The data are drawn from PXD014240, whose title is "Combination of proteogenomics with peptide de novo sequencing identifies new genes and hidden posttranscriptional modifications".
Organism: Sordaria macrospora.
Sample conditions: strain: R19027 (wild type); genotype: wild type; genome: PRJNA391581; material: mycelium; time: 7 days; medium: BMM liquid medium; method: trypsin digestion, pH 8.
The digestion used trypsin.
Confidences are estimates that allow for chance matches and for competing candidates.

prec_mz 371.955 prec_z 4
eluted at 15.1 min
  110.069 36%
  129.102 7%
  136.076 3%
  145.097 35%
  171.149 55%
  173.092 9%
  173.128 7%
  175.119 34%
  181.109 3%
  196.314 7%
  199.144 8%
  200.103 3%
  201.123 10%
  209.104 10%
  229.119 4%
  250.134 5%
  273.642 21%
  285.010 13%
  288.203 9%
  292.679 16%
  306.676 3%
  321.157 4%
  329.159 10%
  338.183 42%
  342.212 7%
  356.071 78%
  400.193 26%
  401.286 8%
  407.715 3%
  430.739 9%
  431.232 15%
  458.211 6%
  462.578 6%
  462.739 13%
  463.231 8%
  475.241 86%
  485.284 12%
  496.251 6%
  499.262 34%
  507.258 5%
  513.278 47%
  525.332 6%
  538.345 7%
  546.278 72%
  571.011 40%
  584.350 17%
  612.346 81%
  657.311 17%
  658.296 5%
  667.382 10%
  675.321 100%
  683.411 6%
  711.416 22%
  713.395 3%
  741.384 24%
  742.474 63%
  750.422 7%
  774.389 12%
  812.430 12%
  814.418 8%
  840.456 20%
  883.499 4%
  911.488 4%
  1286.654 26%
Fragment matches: 675.321 [y5] | 475.241 [y3] | 546.278 [y4] | 171.149 [a2] | 513.278 [internal QRDI] | 338.183 [y2] | 175.119 [y1] | 499.262 [internal VQRD] | 1286.654 [y10] | 400.193 [internal QRD] | 711.416 [b6] | 273.642 [y4++] | 657.311 [y5-H2O] | 774.389 [y6] | 329.159 [y5-H2O++] | 201.123 [internal DI-CO] | 209.104 [internal AH] | 199.144 [b2] | 462.578 [y11+++] | 458.211 [y3-NH3] | 658.296 [y5-NH3] | 321.157 [y2-NH3] | 229.119 [internal DI] | 136.076 [imm(Y)] | 181.109 [internal AH-CO]
Hits: {"VVQRDIVEAHYR": "99%"}
Mods: none; Calculated monoisotopic mass: 1483.7896 Da; Matched intensity: 51%; Backbone bonds with an ion: 8 of 11; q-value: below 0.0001; Species: Sordaria macrospora; Order taken from the database: Q3-I6